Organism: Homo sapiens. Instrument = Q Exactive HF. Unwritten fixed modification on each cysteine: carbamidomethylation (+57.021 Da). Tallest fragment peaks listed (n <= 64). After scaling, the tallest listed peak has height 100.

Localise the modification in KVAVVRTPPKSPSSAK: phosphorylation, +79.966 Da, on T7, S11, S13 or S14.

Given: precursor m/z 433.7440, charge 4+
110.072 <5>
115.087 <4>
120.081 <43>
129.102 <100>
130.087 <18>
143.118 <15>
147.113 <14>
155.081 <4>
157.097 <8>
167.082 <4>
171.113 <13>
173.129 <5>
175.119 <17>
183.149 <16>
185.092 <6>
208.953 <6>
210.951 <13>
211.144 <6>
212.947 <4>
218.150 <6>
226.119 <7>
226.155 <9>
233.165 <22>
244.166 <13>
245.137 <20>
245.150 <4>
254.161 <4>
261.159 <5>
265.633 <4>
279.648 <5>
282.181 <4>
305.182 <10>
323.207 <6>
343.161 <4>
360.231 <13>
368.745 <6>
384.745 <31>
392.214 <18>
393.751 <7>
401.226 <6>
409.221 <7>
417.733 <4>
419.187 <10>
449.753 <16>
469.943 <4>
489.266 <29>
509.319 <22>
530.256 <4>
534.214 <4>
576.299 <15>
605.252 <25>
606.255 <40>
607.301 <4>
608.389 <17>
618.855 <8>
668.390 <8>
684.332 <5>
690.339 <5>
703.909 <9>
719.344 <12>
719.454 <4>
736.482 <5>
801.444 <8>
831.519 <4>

Modification at T7 explains y9++ at 449.753, y6 at 576.299 and y8 at 801.444; modification at S11 does not. Agreement with y5++ at 245.137, y9++ at 449.753 and y5 at 489.266 is found for T7 but not for S13. The assignment to T7 agrees with y5++ at 245.137, y9++ at 449.753 and y5 at 489.266, while the assignment to S14 does not. The modification is on T7: KVAVVRT(ph)PPKSPSSAK.

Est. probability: 99%
Assignments: 129.102 = y1-H2O, 130.087 = y1-NH3, 147.113 = y1, 211.144 = b2-NH3, 218.150 = y2, 245.137 = y5++, 279.648 = y6-H2O++, 282.181 = b3-NH3, 305.182 = y3, 323.207 = internal-PPK, 343.161 = internal-PSSA, 368.745 = b7-H3PO4++, 392.214 = y4, 401.226 = y8++, 409.221 = b7-NH3++, 417.733 = b7++, 449.753 = y9++, 489.266 = y5, 576.299 = y6, 618.855 = y12-H3PO4++, 668.390 = y13-H3PO4++, 703.909 = y14-H3PO4++, 736.482 = b7-H3PO4, 801.444 = y8